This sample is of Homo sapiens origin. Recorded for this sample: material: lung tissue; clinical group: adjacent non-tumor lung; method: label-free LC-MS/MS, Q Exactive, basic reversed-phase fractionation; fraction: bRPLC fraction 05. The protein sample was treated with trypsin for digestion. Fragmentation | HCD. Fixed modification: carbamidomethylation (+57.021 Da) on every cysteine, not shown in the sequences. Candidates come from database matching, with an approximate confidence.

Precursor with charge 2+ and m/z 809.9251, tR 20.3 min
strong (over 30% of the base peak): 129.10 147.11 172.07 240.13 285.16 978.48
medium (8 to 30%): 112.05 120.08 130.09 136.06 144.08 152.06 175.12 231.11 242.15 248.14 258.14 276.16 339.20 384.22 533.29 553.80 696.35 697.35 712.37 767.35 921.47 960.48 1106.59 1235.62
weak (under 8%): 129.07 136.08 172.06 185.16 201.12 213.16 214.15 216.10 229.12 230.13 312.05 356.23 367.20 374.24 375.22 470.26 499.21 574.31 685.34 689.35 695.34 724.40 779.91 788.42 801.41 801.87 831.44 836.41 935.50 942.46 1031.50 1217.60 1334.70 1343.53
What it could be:
1. (+43.01)-QLVEKGPQYGTVEK - confident, 99%
PTMs: carbamylation on the N-terminus | Elemental formula: C71H115N19O24 | Theoretical neutral mass: 1617.8362 Da | Matched intensity: 66% | Cleavages seen: 11 of 13
Fragment matches: y1-H2O 129.10; y1-NH3 130.09; Imm-Y 136.08; a1 144.08; y1 147.11; b1 172.07; internal LV-CO 185.16; internal TV 201.12; internal LV 213.16; internal VE 229.12; y2-H2O 258.14; y2 276.16; b2 285.16; a3 356.23; b3-NH3 367.20; y3 375.22; b3 384.22; y5 533.29; y10 2+ 553.80; y6 696.35; y13 2+ 724.40; precursor-NH3 2+ 801.41; y8 921.47; y9-H2O 960.48; y9 978.48; y10 1106.59; y11-H2O 1217.60; y11 1235.62; y12 1334.70